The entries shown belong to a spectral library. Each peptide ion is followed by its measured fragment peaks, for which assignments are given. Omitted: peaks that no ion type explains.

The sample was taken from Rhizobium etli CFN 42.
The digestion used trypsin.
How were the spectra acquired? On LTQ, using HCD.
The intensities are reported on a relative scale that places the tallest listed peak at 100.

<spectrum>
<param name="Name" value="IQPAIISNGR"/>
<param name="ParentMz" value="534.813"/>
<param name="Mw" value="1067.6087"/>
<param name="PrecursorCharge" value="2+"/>
<x>175.120 214.155 225.125 242.151 282.182 395.267 414.242 433.218 469.266 546.302 659.387 730.424 810.453 827.477 938.506</x>
<abundance>8 2 10 20 6 2 24 8 3 13 13 8 2 100 2</abundance>
<ann>"y1" "a2" "b2-NH3" "b2" "int PAI" "int PAII" "y8++" "y4" "y9-H2O++" "y5" "y6" "y7" "y8-NH3" "y8" "y9-NH3"</ann>
</spectrum>
Reliability: 0.99

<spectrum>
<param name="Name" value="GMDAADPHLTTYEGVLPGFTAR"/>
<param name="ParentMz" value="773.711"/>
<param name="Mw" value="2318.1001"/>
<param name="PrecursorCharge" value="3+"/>
<x>110.072 120.082 136.077 161.075 175.120 187.072 189.070 235.120 304.098 324.678 381.220 494.275 551.297 648.350 730.317 761.436 860.512 879.969 884.930 908.395 917.520 1009.447 1046.572 1066.027 1110.489 1209.638 1273.555 1310.692 1411.728 1459.621 1558.689 1671.776</x>
<abundance>7 12 8 7 16 4 4 12 9 24 3 3 11 100 3 22 3 8 5 4 16 3 8 4 3 3 3 3 5 12 7 3</abundance>
<ann>"imm(H)" "imm(F)" "imm(Y)" "a2" "y1" "int DA" "b2" "int PH" "b3" "y6++" "y7++" "y4" "y5" "y6" "b14++" "y7" "y8" "y16++" "b17++" "b9" "y9" "b10" "y10" "y20++" "b11" "y11" "b12" "y12" "y13" "b14" "b15" "b16"</ann>
</spectrum>
Reliability: 0.99